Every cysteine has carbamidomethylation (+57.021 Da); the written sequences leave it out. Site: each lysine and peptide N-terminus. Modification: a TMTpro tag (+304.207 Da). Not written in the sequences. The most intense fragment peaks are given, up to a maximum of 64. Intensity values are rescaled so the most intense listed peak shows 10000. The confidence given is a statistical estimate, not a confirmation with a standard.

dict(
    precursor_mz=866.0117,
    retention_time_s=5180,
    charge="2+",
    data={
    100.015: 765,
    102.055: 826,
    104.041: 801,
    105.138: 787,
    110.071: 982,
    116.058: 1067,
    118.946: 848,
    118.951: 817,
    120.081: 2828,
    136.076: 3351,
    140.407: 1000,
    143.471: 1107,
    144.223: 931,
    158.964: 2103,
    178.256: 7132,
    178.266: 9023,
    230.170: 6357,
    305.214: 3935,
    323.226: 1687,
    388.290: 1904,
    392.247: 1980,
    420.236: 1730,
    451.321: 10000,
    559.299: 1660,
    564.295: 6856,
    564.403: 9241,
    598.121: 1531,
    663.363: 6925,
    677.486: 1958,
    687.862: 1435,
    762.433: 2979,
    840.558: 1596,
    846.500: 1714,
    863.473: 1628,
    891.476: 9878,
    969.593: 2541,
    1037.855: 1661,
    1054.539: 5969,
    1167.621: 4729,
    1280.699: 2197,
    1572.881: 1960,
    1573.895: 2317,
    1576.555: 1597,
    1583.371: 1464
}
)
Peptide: SGDVVEYLLK, 99%
PTMs: only the fixed ones; Monoisotopic mass: 1730.0111 Da; Precursor error: -1.3 ppm; Intensity explained: 56%; Backbone bonds with an ion: 8 of 9; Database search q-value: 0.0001; Precursor neutral mass: 1730.009 Da
Peak assignments:
451.321: y1
564.403: y2
677.486: y3
840.558: y4
969.593: y5
392.247: b1
564.295: b3
663.363: b4
762.433: b5
891.476: b6
1054.539: b7
1167.621: b8
1280.699: b9
102.055: immonium E
136.076: immonium Y
305.214: whole tag

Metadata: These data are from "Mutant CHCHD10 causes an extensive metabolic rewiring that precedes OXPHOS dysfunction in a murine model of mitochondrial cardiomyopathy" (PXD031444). Origin (species): Mus musculus. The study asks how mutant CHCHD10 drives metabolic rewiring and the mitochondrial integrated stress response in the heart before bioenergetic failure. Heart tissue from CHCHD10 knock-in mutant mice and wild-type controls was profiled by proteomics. Sample details: material: heart. Protein cleavage by trypsin. MS/MS on Orbitrap Fusion Lumos, fragmentation by HCD.